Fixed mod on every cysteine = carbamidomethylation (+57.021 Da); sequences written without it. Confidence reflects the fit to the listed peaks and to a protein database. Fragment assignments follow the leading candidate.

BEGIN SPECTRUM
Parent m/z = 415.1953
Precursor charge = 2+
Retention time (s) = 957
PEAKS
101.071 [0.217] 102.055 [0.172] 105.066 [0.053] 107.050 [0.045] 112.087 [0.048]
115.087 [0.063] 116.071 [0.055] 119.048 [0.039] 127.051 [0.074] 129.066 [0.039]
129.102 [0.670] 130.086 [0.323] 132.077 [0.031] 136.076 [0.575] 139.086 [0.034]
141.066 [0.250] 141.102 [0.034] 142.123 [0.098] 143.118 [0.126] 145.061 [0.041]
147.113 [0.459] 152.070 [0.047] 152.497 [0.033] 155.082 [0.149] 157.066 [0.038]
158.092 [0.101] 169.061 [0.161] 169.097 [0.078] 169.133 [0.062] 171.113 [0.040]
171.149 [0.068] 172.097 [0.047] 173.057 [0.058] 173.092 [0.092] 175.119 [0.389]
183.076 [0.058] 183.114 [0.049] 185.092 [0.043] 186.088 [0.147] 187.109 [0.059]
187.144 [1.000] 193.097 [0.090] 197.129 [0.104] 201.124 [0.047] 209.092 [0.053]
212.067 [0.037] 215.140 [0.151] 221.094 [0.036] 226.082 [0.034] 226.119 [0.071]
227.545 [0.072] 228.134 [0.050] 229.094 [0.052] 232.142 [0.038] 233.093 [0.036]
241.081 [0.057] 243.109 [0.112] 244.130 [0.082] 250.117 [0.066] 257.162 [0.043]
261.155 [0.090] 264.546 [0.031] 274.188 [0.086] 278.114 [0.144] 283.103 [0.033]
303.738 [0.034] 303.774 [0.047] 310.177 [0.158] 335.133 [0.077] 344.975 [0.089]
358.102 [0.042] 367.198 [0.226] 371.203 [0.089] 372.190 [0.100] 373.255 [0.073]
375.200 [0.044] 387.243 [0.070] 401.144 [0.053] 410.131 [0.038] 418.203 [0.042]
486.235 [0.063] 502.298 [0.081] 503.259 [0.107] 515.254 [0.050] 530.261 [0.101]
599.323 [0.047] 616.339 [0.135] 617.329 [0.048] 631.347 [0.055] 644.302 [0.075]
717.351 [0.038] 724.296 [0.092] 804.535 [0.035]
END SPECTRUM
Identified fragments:
y1 +K 147.113
y2 +Y 310.177
y3 +G 367.198
y4 +Y 530.261
y5 +N 644.302
b2 +AN 186.088
y1-18 129.102
y1-17 130.086
b2-17 169.061
b3-17 283.103
a2 158.092
int(NYG) 335.133
imm. Y 136.076
Plausible peptides: {"ANNYGYK": 0.98}
Modified residues: none | Elemental formula: C37H52N10O12 | Error: -0.7 ppm | Share of listed intensity explained: 31% | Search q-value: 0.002 | Stretches of unproven order: A1-N2

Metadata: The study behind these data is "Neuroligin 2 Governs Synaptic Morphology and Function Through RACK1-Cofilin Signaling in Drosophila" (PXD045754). organism=Drosophila melanogaster. Experimental condition: extract: affinity pull-down. Proteins were digested with trypsin. Recorded with HCD fragmentation (instrument: Q Exactive).